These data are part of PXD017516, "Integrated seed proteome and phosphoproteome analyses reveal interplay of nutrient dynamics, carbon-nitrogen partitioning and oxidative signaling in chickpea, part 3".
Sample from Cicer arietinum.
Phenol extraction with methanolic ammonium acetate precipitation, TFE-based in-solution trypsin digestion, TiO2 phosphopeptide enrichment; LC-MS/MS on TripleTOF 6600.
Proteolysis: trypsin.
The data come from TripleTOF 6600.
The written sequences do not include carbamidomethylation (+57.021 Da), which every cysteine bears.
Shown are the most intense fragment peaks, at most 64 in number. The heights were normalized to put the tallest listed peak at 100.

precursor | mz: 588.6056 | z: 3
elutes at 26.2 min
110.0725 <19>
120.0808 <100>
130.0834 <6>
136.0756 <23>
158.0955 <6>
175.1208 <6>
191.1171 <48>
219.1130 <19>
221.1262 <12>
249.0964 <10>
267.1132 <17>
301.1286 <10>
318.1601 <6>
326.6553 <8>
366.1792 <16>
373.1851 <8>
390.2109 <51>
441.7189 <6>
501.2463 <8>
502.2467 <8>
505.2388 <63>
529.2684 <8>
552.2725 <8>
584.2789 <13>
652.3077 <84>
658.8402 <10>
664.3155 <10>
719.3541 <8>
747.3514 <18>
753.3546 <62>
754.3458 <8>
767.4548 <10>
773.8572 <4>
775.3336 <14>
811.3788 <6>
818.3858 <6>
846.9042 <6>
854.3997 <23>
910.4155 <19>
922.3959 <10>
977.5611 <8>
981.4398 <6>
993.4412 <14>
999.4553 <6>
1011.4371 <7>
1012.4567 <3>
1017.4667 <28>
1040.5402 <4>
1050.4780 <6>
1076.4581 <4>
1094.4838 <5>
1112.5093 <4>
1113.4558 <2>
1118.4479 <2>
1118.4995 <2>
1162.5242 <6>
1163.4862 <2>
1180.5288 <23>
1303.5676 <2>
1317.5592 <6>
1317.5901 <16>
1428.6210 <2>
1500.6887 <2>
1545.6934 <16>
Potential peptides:
#1 AFVEHYYTTFDTNR, probability 0.99
PTMs: none | Molecular formula: C81H110N20O25 | Theoretical neutral mass: 1762.7951 Da | Precursor mass error: -0.1 ppm | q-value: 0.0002 | Measured neutral mass: 1762.795 Da | Residues the ladder does not order: A1-F2, V3-E4, T12-N13
Fragment matches: immonium F at 120.0808 | y5+ at 652.3077 | y4+ at 505.2388 | y6+ at 753.3546 | y3+ at 390.2109 | a2+ at 191.1171 | y8+ at 1017.4667 | y7+ at 854.3997 | y9+ at 1180.5288 | immonium Y at 136.0756 | immonium H at 110.0725 | b2+ at 219.1130 | b7+ at 910.4155 | b6+ at 747.3514 | y10+ at 1317.5901 | int. VEH at 366.1792 | y12+ at 1545.6934 | b8-H2O+ at 993.4412 | b5+ at 584.2789 | int. HY at 301.1286 | y5++ at 326.6553 | y3-NH3+ at 373.1851 | a6+ at 719.3541 | y1-NH3+ at 158.0955 | y1+ at 175.1208 | y8-H2O+ at 999.4553 | y9-H2O+ at 1162.5242 | b9-H2O+ at 1094.4838 | b9+ at 1112.5093 | y11-H2O+ at 1428.6210